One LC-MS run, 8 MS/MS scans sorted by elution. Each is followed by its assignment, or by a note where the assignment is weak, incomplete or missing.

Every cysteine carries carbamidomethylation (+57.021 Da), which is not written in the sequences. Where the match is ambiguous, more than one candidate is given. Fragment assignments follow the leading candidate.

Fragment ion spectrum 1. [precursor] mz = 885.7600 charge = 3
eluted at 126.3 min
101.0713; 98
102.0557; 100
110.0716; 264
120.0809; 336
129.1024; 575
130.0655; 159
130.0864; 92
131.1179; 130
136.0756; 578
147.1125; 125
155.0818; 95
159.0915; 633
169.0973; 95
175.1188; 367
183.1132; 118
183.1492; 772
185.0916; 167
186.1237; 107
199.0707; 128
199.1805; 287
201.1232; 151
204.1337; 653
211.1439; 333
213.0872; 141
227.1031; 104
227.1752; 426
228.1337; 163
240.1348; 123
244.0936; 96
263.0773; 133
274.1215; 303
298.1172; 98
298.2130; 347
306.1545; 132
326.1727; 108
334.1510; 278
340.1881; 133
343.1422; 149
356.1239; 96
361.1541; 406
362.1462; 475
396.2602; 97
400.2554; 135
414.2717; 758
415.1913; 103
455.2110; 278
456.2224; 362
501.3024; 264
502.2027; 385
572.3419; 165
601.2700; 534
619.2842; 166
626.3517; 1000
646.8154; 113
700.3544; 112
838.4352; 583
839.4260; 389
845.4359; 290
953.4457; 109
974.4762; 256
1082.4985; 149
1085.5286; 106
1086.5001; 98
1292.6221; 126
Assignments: 101.0713 is immonium Q, 102.0557 is immonium E, 129.1024 is y1-H2O+, 130.0864 is y1-NH3+, 136.0756 is immonium Y, 147.1125 is y1+, 186.1237 is y2-H2O+, 204.1337 is y2+, 274.1215 is b2+, 343.1422 is b3-H2O+, 361.1541 is b3+, 396.2602 is y4-H2O+, 414.2717 is y4+, 456.2224 is b4-H2O+, 501.3024 is y5+, 572.3419 is y6+, 619.2842 is b5-H2O+, 845.4359 is y9+, 953.4457 is b8+, 974.4762 is y10+, 1082.4985 is y21-NH3++
Candidates, best first:
1. ICSIYTQSGENSLVQEGSEASPIGK as its M+1 isotope (fairly high, 90%)
Measured neutral mass: 2654.258 Da (M+1 peak)

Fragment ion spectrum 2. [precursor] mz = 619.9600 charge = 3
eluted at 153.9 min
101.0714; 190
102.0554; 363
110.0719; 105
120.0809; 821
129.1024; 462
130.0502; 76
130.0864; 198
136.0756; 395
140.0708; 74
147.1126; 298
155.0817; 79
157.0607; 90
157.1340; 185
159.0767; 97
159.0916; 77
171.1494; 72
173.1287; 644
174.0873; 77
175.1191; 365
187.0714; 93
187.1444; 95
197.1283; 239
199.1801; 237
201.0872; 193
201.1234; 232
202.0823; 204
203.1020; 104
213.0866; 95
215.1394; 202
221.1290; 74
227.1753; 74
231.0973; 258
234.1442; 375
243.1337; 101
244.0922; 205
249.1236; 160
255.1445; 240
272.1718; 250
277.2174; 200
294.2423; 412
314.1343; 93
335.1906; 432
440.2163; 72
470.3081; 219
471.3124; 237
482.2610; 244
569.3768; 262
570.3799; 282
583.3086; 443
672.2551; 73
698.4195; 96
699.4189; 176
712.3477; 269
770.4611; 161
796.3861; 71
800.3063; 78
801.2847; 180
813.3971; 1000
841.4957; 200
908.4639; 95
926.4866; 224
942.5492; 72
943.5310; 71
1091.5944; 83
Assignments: 102.0554 is immonium E, 120.0809 is immonium F, 129.1024 is y1-H2O+, 130.0864 is y1-NH3+, 147.1126 is y1+, 159.0916 is y3-H2O++, 174.0873 is a2+, 202.0823 is b2+, 234.1442 is y2+, 335.1906 is y3+, 482.2610 is y4+, 583.3086 is y5+, 712.3477 is y6+, 800.3063 is b8-H2O+, 801.2847 is b8-NH3+, 813.3971 is y7+, 908.4639 is y8-H2O+, 926.4866 is y8+
Candidates, best first:
1. NSEGEATELITETFTSK as its M+1 isotope (medium, 65%)
2. N(+0.98)SEGEATELITETFTSK (very low, 25%)
Measured neutral mass: 1856.858 Da (M+1 peak)

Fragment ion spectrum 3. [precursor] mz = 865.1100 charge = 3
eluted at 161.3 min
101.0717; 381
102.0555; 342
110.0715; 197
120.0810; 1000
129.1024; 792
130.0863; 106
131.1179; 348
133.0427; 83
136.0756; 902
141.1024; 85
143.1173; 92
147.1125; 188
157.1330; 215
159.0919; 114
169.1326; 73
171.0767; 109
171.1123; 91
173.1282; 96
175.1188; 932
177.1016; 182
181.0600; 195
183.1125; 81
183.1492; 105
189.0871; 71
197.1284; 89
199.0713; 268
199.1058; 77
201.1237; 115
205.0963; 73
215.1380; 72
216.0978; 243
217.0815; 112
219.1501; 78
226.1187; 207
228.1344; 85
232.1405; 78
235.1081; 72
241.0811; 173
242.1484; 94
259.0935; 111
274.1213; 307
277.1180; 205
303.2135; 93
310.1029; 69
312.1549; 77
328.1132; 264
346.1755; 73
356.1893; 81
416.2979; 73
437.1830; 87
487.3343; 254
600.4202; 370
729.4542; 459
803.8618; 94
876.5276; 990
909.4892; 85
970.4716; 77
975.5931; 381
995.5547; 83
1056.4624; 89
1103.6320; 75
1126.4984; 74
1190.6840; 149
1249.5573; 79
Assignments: 101.0717 is immonium Q, 102.0555 is a1+, 120.0810 is immonium F, 173.1282 is IS-CO internal, 175.1188 is y1+, 183.1125 is IS-H2O internal, 189.0871 is a2+, 199.0713 is b2-H2O+, 201.1237 is IS internal, 216.0978 is SQ internal, 217.0815 is b2+, 228.1344 is NL internal, 241.0811 is EE-H2O internal, 259.0935 is EE internal, 277.1180 is FE internal, 303.2135 is y2+, 328.1132 is b3-H2O+, 416.2979 is y3+, 487.3343 is y4+, 600.4202 is y5+, 729.4542 is y6+, 876.5276 is y7+, 975.5931 is y8+, 1190.6840 is y10+
Candidates, best first:
1. ESEEENLNKSEISQVFEIALKR as its M+1 isotope (low, 55%)
2. ESEEEN(+0.98)LNKSEISQVFEIALKR (very low, 20%)
3. ESEEENLN(+0.98)KSEISQVFEIALKR (very low, 15%)
Measured neutral mass: 2592.308 Da (M+1 peak)

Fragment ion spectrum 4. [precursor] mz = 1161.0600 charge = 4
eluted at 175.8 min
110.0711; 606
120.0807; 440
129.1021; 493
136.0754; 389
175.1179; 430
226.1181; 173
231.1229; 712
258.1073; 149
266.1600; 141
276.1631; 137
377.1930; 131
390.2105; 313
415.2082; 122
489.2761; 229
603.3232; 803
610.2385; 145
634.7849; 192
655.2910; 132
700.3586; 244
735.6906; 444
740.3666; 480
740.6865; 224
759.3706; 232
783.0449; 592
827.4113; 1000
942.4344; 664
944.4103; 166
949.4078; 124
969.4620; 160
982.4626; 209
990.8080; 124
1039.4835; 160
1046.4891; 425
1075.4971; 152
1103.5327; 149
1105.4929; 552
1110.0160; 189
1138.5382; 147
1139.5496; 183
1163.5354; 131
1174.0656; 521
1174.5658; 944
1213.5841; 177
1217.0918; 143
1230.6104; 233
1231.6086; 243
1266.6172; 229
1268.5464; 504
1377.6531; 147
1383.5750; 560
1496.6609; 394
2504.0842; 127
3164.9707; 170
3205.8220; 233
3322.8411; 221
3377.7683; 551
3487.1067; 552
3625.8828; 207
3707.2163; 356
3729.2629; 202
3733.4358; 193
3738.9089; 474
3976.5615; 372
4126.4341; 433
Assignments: 110.0711 is immonium H, 120.0807 is immonium F, 136.0754 is immonium Y, 175.1179 is y1+, 258.1073 is EQ internal, 266.1600 is b2+, 276.1631 is y2+, 377.1930 is b3-H2O+, 390.2105 is y3+, 489.2761 is y4+, 603.3232 is y5+, 634.7849 is y10++, 735.6906 is b19+++, 740.3666 is y6+, 759.3706 is b20+++, 783.0449 is b21+++, 827.4113 is y7+, 942.4344 is y8+, 944.4103 is b8+, 982.4626 is b17++, 1039.4835 is b9-H2O+, 1046.4891 is b18++, 1105.4929 is y9+, 1138.5382 is b20++, 1174.0656 is b21++, 1174.5658 is b21++ iso1, 1230.6104 is b22++, 1266.6172 is y22-NH3++, 1268.5464 is y10+, 1383.5750 is y11+, 1496.6609 is y12+
Candidates, best first:
1. KHEAFESDLAAHQDRVEQIAAIAQELNELDYYDSHNVNTR as its M+1 isotope (fairly high, 85%)
Measured neutral mass: 4640.211 Da (M+1 peak)

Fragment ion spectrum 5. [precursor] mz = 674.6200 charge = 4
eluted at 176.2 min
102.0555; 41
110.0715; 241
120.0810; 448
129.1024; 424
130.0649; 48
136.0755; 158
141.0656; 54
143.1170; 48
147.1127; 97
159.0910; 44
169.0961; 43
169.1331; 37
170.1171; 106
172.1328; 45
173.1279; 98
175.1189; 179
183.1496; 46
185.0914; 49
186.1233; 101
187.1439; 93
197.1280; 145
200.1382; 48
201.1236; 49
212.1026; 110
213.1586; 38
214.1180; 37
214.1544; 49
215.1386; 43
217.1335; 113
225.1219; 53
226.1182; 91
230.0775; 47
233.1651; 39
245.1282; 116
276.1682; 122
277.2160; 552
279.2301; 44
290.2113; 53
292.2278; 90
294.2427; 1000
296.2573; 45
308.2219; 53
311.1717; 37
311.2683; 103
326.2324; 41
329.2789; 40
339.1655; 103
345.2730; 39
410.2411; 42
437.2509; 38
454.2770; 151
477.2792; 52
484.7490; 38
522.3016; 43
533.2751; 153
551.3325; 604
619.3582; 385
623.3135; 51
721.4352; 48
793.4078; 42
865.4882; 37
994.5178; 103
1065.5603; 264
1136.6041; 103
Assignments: 102.0555 is immonium E, 110.0715 is immonium H, 120.0810 is immonium F, 175.1189 is y1+, 311.1717 is VPN internal, 410.2411 is VPNV internal, 522.3016 is y4+, 619.3582 is y5+, 865.4882 is y7+, 994.5178 is y8+, 1065.5603 is y9+, 1136.6041 is y10+
Candidates, best first:
1. KLN(+0.98)VNAKPFVPNVHAAEFVPSFLR (very low, 30%)
2. KLNVNAKPFVPN(+0.98)VHAAEFVPSFLR (very low, 30%)
3. KLNVN(+0.98)AKPFVPNVHAAEFVPSFLR (very low, 25%)
Measured neutral mass: 2694.451 Da

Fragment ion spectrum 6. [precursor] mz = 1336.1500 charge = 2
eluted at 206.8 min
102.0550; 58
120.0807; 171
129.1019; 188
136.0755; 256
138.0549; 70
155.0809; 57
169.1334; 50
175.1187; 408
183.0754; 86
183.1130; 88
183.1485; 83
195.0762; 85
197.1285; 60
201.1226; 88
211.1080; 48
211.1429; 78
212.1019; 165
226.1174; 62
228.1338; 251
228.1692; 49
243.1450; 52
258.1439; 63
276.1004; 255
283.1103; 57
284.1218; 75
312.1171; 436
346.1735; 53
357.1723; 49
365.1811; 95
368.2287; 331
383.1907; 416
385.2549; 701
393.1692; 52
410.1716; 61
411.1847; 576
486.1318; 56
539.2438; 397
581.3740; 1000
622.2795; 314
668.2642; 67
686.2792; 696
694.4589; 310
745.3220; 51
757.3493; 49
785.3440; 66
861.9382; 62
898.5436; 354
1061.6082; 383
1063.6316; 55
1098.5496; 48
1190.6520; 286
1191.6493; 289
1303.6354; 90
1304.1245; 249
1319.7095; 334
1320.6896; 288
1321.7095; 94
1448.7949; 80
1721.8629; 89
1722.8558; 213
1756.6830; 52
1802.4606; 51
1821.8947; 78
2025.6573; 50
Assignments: 102.0550 is immonium E, 120.0807 is immonium F, 136.0755 is immonium Y, 169.1334 is PV-CO internal, 175.1187 is y1+, 183.0754 is b2-NH3+, 183.1485 is LP-CO internal, 197.1285 is PV internal, 211.1429 is LP internal, 228.1338 is VQ internal, 258.1439 is KE internal, 312.1171 is b3-NH3+, 368.2287 is y3-NH3+, 385.2549 is y3+, 411.1847 is b4-NH3+, 539.2438 is b5-NH3+, 581.3740 is y5+, 694.4589 is y6+, 861.9382 is y14++, 898.5436 is y8+, 1061.6082 is y9+, 1190.6520 is y10+, 1191.6493 is y10+ iso1, 1319.7095 is y11+, 1722.8558 is y14+, 1821.8947 is y15+
Candidates, best first:
1. QAEVQMYVCN(+0.98)KEEYGFLPVPLR (medium, 80%)
2. Q(+0.98)AEVQMYVCNKEEYGFLPVPLR (very low, 5%)
Measured neutral mass: 2670.285 Da

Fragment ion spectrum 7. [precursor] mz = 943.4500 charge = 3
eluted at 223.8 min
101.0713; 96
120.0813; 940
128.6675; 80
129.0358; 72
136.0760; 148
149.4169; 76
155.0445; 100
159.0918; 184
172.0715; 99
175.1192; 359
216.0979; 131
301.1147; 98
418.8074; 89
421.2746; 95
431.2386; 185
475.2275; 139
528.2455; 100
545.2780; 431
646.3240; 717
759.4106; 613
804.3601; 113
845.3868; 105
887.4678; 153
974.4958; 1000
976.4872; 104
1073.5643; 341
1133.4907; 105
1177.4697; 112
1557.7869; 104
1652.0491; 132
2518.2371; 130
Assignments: 101.0713 is immonium Q, 120.0813 is immonium F, 136.0760 is immonium Y, 159.0918 is immonium W, 172.0715 is GN internal, 175.1192 is y1+, 216.0979 is SQ internal, 301.1147 is GNE internal, 431.2386 is y3+, 475.2275 is b5+, 528.2455 is y4-NH3+, 545.2780 is y4+, 646.3240 is y5+, 759.4106 is y6+, 845.3868 is b9+, 887.4678 is y7+, 974.4958 is y8+, 1073.5643 is y9+
Candidates, best first:
1. VGFGNPSGEYWLGNEFVSQLTNQQR as its M+1 isotope (low, 50%)
2. VGFGNPSGEYWLGN(+0.98)EFVSQLTNQQR (very low, 35%)
Measured neutral mass: 2827.328 Da (M+1 peak)

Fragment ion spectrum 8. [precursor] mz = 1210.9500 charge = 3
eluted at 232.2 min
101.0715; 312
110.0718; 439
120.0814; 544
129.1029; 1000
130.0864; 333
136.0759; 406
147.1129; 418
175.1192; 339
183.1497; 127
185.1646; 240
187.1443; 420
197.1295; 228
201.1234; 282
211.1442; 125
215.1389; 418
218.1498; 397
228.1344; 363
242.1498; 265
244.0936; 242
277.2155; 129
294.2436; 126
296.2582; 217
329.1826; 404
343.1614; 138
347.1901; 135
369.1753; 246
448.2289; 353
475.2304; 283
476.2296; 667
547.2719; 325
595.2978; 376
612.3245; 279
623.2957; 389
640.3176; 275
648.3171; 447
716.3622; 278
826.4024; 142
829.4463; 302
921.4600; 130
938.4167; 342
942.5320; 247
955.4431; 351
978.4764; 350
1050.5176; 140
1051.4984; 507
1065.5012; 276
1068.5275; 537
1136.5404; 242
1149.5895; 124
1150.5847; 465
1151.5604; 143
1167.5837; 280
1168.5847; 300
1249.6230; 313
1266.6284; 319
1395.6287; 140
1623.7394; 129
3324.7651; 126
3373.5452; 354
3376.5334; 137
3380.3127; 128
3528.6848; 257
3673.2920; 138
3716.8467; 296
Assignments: 101.0715 is a1+, 110.0718 is immonium H, 120.0814 is immonium F, 129.1029 is y1-H2O+, 130.0864 is y1-NH3+, 147.1129 is y1+, 187.1443 is IT-CO internal, 197.1295 is IT-H2O internal, 201.1234 is y2-NH3+, 215.1389 is IT internal, 218.1498 is y2+, 228.1344 is LN internal, 242.1498 is b2+, 244.0936 is QD internal, 329.1826 is y3-H2O+, 343.1614 is VQD internal, 347.1901 is y3+, 476.2296 is y4+, 547.2719 is y5+, 612.3245 is a5+, 623.2957 is b5-NH3+, 640.3176 is b5+, 648.3171 is y6+, 826.4024 is b6+, 921.4600 is y9+, 938.4167 is b7-NH3+, 955.4431 is b7+, 978.4764 is y10+, 1050.5176 is b8-H2O+, 1051.4984 is b8-NH3+, 1065.5012 is y11+, 1068.5275 is b8+, 1136.5404 is y12+, 1149.5895 is b9-H2O+, 1150.5847 is b9-NH3+, 1167.5837 is b9+, 1168.5847 is b9+ iso1, 1249.6230 is b10-NH3+, 1623.7394 is y16+
Candidates, best first:
1. QLNHFWEIVVQDGITLITKEEASGSSVTAEEAK as its M+1 isotope (fairly high, 90%)
Measured neutral mass: 3629.828 Da (M+1 peak)

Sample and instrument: The sample comes from Homo sapiens. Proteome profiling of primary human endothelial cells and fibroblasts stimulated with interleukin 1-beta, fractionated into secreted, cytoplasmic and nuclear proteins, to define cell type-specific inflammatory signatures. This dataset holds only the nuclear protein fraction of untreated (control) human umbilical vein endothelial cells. Sample details: strain: primary human umbilical vein endothelial cells (HUVEC); material: cells; extract: nuclear protein fraction; treatment: untreated control; method: Q Exactive, data-dependent label-free. Enzyme: trypsin. Fragmentation by HCD.